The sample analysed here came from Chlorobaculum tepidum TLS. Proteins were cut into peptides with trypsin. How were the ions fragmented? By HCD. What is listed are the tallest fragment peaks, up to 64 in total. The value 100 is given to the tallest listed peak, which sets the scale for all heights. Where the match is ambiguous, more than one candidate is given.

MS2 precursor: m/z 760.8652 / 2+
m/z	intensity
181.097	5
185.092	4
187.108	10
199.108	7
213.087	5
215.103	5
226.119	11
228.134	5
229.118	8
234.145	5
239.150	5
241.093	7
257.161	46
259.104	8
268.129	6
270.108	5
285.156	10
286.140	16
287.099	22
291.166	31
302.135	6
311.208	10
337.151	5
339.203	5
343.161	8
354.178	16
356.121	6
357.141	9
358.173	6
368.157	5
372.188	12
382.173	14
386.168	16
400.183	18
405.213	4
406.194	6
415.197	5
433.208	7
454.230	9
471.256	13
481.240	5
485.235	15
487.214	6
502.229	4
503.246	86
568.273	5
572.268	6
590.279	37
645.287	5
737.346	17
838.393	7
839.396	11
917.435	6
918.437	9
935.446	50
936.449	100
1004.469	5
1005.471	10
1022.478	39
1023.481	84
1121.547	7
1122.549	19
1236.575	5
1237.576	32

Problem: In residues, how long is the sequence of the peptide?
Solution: Number of residues: 16.

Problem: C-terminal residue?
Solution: Lysine (K)

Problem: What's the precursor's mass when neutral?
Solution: 1519.716 Da. Working: subtract the proton mass 1.00728 from the m/z, then multiply by 2.

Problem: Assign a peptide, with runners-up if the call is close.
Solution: GGGIDVSPTFSPDGSK (99%)

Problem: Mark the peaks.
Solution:
y2: 234.145
y3: 291.166
y4: 406.194
y5: 503.246
y6: 590.279
y7: 737.346
y8: 838.393
y9: 935.446
y10: 1022.478
y11: 1121.547
y12: 1236.575
b4: 285.156
b5: 400.183
y5-18: 485.235
y6-18: 572.268
y9-18: 917.435
y10-18: 1004.469
b5-18: 382.173
b6-18: 481.240
b7-18: 568.273
a4: 257.161
a5: 372.188
int. PT-18: 181.097
int. SP: 185.092
int. VS: 187.108
int. PT: 199.108
int. PD: 213.087
int. DV: 215.103
int. GGI: 228.134
int. ID: 229.118
int. PDG: 270.108
int. GID: 286.140
int. DVS: 302.135
int. GGID: 343.161
int. SPDG: 357.141
int. SPTF: 433.208
int. PTFSPD: 645.287

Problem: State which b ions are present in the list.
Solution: b4 and b5.

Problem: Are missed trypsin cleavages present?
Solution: None present.

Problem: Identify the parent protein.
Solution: Protein TolB homolog (CT0636, Q8KEQ0), residues 288 to 303.

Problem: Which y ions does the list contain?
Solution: y2, y3, y4, y5, y6, y7, y8, y9, y10, y11 and y12.